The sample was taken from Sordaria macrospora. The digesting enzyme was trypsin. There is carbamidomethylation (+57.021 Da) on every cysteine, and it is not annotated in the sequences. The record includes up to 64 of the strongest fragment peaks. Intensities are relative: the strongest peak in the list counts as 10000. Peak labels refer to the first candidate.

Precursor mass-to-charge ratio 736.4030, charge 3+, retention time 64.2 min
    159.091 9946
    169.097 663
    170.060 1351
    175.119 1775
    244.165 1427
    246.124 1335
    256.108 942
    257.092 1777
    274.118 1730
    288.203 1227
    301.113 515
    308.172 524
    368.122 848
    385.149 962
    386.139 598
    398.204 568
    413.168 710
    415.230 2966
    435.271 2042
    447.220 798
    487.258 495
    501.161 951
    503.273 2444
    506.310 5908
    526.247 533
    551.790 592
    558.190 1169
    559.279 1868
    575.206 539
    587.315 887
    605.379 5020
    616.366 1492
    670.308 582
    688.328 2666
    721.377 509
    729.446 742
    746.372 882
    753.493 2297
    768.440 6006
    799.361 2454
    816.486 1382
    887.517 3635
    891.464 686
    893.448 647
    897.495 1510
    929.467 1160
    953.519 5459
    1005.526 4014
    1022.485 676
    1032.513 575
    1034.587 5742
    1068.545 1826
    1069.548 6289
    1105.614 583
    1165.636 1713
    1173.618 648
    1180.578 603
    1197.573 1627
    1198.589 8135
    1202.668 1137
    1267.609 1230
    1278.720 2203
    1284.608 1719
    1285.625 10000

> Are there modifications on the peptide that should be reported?
Nope.

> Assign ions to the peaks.
- y2, 244.165
- y5, 503.273
- y6, 616.366
- y7, 729.446
- y8, 816.486
- y9, 887.517
- y10, 1034.587
- y11, 1105.614
- y12, 1202.668
- b3, 308.172
- b6, 721.377
- b9, 1005.526
- b10(2+), 551.790
- b11, 1173.618
- b11(2+), 587.315

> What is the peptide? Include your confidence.
IGHYLHGLNPAFASLLATSPK (secure)

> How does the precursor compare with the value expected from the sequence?
The mass error is -1.2 ppm, as the calculated m/z is 736.4039.

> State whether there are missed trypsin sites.
Count: 0.

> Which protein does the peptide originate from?
Phytanoyl-CoA dioxygenase (SMACR_04372, A0A8S8ZDE0), residues 108 to 128.

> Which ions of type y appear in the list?
y2, y5, y6, y7, y8, y9, y10, y11 and y12.